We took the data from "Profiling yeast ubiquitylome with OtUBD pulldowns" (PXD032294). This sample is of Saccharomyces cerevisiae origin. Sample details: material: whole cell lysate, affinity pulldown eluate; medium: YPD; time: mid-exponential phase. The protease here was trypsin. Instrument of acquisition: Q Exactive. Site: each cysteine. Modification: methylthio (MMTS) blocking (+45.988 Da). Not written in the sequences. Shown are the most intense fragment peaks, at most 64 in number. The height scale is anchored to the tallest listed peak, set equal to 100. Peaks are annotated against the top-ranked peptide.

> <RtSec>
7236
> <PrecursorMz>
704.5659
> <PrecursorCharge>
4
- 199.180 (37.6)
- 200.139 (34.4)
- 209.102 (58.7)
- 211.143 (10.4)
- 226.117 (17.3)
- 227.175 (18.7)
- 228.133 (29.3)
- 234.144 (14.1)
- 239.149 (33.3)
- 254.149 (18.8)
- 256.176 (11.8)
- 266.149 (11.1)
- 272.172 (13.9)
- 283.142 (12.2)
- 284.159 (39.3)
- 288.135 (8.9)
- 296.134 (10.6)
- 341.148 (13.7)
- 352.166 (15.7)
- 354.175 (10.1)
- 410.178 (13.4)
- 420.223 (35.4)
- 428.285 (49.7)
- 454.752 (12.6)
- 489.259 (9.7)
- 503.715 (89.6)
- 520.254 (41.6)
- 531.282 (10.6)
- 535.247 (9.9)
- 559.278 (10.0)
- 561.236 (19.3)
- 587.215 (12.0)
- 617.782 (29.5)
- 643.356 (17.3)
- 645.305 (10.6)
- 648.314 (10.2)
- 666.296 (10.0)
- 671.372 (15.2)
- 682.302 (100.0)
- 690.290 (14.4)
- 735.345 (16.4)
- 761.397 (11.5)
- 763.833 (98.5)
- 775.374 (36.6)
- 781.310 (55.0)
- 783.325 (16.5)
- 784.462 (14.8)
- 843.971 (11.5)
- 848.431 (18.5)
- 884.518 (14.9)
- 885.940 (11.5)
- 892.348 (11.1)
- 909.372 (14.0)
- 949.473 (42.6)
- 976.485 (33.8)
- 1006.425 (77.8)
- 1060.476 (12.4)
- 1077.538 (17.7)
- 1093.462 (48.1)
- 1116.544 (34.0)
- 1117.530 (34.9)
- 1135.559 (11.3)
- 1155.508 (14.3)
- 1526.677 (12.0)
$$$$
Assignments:
234.144,y2 +SK
420.223,y3 +W
535.247,y4 +D
666.296,y5 +M
781.310,y6 +D
909.372,y7 +Q
1006.425,y8 +P
503.715,y8^2
1093.462,y9 +S
209.102,b2 +AH
296.134,b3 +S
410.178,b4 +N
561.236,b10^2
617.782,b11^2 +L
682.302,b12^2 +E
1526.677,b13 +Y
763.833,b13^2
892.348,y7-NH3
226.117,int PQ
266.149,int PVS-H2O
284.159,int PVS
587.215,int PQDMD
What it could be:
1) AHSNPFSDHQLEYPVSPQDMDWSK (high)
Molecular formula: C124H175N33O41S
Theoretical neutral mass: 2814.2344 Da
From protein: tRNA (guanine-N(7)-)-methyltransferase (TRM8, Q12009)
Measured neutral mass: 2814.234 Da